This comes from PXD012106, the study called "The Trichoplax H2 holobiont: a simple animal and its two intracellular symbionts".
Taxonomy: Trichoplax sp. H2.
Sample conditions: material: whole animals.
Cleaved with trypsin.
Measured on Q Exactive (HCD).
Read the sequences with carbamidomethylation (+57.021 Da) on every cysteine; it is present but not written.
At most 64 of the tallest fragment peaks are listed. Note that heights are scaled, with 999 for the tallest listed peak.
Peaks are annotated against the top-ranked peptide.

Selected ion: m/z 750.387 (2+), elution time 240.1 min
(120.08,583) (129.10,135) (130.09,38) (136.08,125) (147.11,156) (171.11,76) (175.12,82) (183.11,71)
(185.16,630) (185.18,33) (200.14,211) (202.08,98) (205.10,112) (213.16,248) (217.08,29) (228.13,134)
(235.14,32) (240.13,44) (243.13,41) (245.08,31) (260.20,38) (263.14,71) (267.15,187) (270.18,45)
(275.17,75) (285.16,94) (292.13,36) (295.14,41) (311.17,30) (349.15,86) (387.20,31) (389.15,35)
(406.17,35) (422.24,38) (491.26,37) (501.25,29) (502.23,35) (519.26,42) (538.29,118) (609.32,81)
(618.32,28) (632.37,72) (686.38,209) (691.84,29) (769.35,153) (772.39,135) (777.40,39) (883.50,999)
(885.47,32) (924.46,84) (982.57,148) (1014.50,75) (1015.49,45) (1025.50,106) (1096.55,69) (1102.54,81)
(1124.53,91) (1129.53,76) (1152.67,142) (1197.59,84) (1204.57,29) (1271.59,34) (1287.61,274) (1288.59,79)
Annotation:
y(1)-H2O	129.10
y(1)-NH3	130.09
Y immonium	136.08
y(1)	147.11
a(2)	185.16
b(2)	213.16
b(3)	270.18
y(4)	538.29
y(5)	609.32
y(12)-H2O²⁺	691.84
y(6)	772.39
y(7)	885.47
y(8)	1014.50
y(9)	1129.53
y(11)	1287.61
Top candidate: VLGTDELYAYVEK
Reliability: high
Modifications: none
Molecular formula: C69H106N14O23
Calculated monoisotopic mass: 1498.7555 Da
Cleavages seen: 9 of 12
Protein: non-specific serine/threonine protein kinase (TRIADDRAFT_50201, B3RVG4)
Observed mass: 1498.759 Da
Likely also present: NSFGLVPAAQLEVR [z=2] - y(1) 175.12, b(2) 202.08, b(3) 349.15, b(4) 406.17, b(5) 519.26, b(6) 618.32, y(8) 883.50, y(9) 982.57, y(11) 1152.67